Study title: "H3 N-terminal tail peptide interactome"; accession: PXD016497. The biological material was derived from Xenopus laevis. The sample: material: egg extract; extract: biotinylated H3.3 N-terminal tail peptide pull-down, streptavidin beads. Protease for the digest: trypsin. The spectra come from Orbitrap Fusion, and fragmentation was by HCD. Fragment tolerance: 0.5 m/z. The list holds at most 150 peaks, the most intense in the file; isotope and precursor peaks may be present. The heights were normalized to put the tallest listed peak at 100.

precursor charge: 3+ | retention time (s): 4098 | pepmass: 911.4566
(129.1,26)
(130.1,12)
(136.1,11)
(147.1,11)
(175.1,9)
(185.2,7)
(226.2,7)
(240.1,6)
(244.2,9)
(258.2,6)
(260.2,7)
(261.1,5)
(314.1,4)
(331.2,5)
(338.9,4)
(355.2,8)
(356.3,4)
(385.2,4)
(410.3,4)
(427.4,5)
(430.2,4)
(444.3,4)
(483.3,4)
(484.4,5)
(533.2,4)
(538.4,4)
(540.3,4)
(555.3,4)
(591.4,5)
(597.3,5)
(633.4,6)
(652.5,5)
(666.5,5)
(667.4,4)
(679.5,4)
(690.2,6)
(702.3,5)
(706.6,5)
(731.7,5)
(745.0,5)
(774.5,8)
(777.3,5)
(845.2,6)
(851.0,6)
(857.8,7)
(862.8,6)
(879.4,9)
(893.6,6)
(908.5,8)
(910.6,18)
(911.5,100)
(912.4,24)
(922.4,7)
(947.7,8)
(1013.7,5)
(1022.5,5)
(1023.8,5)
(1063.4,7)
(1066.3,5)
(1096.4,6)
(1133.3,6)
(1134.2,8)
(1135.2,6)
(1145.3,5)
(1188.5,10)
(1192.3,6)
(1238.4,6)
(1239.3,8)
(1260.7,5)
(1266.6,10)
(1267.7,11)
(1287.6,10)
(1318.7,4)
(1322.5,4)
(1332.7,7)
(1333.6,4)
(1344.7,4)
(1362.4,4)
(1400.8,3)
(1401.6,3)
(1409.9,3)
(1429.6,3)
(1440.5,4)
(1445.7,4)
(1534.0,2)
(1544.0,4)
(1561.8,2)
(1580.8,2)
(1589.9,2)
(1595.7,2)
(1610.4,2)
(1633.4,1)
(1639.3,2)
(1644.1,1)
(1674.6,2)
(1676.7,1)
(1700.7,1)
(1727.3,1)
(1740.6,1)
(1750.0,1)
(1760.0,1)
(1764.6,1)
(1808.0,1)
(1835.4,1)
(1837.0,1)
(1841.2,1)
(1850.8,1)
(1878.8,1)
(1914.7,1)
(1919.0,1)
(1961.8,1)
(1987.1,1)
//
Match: KQLGDCESITQEIVGSAHVENYALK
Probability correct: 99%
Modifications: none
Chemical formula: C117H190N32O41S
Calculated monoisotopic mass: 2731.3487 Da
Bond coverage: 13 of 24
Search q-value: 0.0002
Protein match: Vacuolar protein sorting-associated protein VTA1 homolog (vta1.S, Q6IP85)
Protein positions: 70-94
Identified fragments: 129.1 -> y1-H2O or b2(2+), 136.1 -> immonium Y, 147.1 -> y1, 1188.5 -> y11, 1287.6 -> y12, 774.5 -> b7, 260.2 -> y2, 1332.7 -> b12, 1063.4 -> b20(2+), 240.1 -> b2-NH3, 1096.4 -> y20(2+), 845.2 -> b16(2+), 427.4 -> b4, 591.4 -> y5-NH3, 331.2 -> y3, 1333.6 -> b12+i, 430.2 -> y12(3+), 410.3 -> b4-NH3, 538.4 -> b10(2+), 1445.7 -> b13, 1400.8 -> y13, 1760.0 -> b17